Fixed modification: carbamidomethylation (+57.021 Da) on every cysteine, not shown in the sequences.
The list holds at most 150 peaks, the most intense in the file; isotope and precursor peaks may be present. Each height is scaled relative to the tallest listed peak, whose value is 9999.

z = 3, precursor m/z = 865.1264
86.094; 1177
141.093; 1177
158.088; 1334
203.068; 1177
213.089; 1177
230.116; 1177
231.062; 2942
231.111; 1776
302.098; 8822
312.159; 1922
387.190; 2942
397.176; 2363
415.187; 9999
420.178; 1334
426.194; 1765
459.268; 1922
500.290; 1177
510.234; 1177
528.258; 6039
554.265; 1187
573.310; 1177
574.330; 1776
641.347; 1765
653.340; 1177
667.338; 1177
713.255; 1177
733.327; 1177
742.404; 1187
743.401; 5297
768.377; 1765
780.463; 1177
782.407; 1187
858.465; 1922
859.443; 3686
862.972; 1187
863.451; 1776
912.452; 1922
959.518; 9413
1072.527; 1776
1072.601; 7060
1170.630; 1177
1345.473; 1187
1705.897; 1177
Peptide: DDAIIILDPVNQDVITDGLNNGIR
Chance of being right: 90%
Calculated mass: 2592.3395 Da
Precursor mass error: +6.9 ppm
Intensity explained: 47%
Cleavages seen: 8 of 23
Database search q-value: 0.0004
Organism: Escherichia coli
Order not shown by the fragments: L7-D17, G18-L19, N21-R24
Annotation: 415.187 b(4) | 302.098 b(3) | 528.258 b(5) | 743.401 y(7) | 859.443 prec-17^3 | 231.062 b(2) | 387.190 a(4) | 397.176 b(4)-18 | 459.268 y(4) | 641.347 b(6) | 86.094 imm. L/I | 203.068 a(2) | 573.310 y(5)

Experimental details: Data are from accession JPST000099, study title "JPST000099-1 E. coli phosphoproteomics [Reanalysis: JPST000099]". Sample organism: Escherichia coli. Sample conditions: extract: phosphopeptide enrichment. Peptides were generated by digestion with trypsin. The mass spectrometer used for acquisition was TripleTOF 5600.